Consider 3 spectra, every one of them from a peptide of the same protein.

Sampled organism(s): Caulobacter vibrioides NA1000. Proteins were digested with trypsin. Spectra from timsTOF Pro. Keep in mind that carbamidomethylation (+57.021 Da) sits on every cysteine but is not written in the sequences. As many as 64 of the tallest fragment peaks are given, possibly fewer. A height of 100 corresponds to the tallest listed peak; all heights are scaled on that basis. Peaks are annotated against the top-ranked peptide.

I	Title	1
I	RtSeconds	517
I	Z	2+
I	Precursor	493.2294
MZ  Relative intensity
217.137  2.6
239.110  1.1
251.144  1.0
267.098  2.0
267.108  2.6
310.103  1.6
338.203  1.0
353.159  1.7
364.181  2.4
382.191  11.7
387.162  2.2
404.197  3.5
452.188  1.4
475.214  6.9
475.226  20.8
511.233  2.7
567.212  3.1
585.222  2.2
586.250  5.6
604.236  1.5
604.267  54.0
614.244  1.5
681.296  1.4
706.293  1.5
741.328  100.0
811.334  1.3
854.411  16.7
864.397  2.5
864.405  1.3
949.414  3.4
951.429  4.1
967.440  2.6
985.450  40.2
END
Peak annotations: a2 = 217.137 | internal HE = 267.108 | b3-H2O = 364.181 | b3 = 382.191 | y3-NH3 = 387.162 | internal HEAN = 452.188 | y4 = 475.226 | b4 = 511.233 | y5 = 604.267 | y6 = 741.328 | b7 = 811.334 | y7 = 854.411 | precursor = 985.450
Rank 1: MLHEANDR - 99%

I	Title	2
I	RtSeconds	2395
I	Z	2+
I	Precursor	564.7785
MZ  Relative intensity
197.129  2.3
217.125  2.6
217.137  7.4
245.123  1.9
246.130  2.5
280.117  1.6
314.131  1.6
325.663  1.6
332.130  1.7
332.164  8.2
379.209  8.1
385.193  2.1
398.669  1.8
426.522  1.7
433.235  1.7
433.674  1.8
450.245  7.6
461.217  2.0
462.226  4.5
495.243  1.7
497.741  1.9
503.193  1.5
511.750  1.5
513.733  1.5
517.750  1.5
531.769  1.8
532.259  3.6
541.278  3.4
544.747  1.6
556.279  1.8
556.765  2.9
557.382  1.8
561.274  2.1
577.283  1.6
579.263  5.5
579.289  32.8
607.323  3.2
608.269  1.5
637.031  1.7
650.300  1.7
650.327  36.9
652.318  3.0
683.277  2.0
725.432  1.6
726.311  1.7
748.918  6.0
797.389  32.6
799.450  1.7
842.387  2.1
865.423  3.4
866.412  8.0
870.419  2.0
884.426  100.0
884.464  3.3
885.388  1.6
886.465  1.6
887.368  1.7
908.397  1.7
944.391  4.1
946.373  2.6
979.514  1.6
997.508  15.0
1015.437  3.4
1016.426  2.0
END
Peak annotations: a2 = 217.137 | y6 2+ = 325.663 | b3 = 332.164 | y3 = 379.209 | y4 = 450.245 | b4-H2O = 461.217 | b5-H2O = 532.259 | y5-H2O = 561.274 | y5 = 579.289 | y6 = 650.327 | y7 = 797.389 | y8-H2O = 866.412 | y8 = 884.426 | y9 = 997.508
Rank 1: MLSFAEAGFR - 99%
Probable co-eluting peptide: IAGGFMDFDR/2 at m/z 564.76, with b6 = 577.283 | y5 = 683.277 | y7 = 887.368 | y8 = 944.391

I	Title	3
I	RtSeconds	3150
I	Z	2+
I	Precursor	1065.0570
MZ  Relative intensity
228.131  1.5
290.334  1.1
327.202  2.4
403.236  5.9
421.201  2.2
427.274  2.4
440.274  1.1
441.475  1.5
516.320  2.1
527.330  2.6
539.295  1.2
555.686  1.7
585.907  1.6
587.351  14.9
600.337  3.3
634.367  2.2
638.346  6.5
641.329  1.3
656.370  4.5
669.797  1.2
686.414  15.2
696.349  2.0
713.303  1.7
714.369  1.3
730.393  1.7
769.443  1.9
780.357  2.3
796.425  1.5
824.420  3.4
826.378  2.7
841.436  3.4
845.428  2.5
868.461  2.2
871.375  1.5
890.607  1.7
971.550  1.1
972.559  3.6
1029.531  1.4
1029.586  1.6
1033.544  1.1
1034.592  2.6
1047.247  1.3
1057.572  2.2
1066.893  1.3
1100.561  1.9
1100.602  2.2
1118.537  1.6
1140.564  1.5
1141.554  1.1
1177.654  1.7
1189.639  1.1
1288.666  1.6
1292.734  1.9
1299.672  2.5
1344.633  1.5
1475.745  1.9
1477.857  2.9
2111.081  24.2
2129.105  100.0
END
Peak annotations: b2 = 228.131 | b3 = 327.202 | y3 = 403.236 | y4 = 516.320 | y5 = 587.351 | b6-H2O = 638.346 | b6 = 656.370 | y6 = 686.414 | b7-NH3 = 696.349 | b8-NH3 = 824.420 | b8 = 841.436 | y16 2+ = 845.428 | y9 = 971.550 | b10 = 1029.531 | y10 = 1100.602 | b11-H2O = 1140.564 | b11-NH3 = 1141.554 | y12 = 1288.666 | b13 = 1344.633 | precursor = 2129.105
Rank 1: LNVLSEGQTSEADVVALLDR - 99%

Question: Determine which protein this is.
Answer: TetR-family transcriptional regulator (CCNA_02161, A0A0H3C9Q1).

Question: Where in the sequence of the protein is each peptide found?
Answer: MLHEANDR (87-94), LNVLSEGQTSEADVVALLDR (192-211), MLSFAEAGFR (212-221).

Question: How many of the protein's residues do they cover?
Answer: They cover 38 of 222 residues (17%).